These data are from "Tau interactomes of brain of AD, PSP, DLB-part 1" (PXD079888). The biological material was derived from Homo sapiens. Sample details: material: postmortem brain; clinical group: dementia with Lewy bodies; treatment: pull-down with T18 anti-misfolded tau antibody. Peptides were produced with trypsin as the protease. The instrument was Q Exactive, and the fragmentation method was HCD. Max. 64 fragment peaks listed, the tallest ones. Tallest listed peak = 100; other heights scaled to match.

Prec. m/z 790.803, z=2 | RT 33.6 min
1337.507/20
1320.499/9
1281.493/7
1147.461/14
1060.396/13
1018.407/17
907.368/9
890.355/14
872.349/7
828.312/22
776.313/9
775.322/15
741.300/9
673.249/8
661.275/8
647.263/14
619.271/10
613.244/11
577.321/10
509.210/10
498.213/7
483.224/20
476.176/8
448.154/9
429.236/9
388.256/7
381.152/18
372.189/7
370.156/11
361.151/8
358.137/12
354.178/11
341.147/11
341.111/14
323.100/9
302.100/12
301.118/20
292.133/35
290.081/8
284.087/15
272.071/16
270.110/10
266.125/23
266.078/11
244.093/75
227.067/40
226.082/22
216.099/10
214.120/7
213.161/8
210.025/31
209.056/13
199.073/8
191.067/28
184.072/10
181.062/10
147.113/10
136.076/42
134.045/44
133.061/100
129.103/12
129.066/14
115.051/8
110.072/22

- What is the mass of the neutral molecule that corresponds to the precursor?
  Result 1579.591 Da; calc: (m/z − 1.00728) × 2.

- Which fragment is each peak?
  y1: 134.05
y2: 191.07
y7: 828.31
y9: 1060.40
y12: 1337.51
b2: 244.09
b3: 301.12
b4: 358.14
b8: 890.36
b9: 1018.41
y3-18: 302.10
y6-18: 673.25
b2-18: 226.08
b2-17: 227.07
b3-17: 284.09
b4-17: 341.11
a2: 216.10
internal-GG: 115.05
internal-HQ: 266.13
internal-TMH: 370.16
internal-HQD: 381.15
internal-TMHQ: 498.21
internal-HQDQ: 509.21
H immonium: 110.07
Y immonium: 136.08

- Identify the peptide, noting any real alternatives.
  DQGGYTMHQDQEGD - 99%

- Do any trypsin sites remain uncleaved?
  None.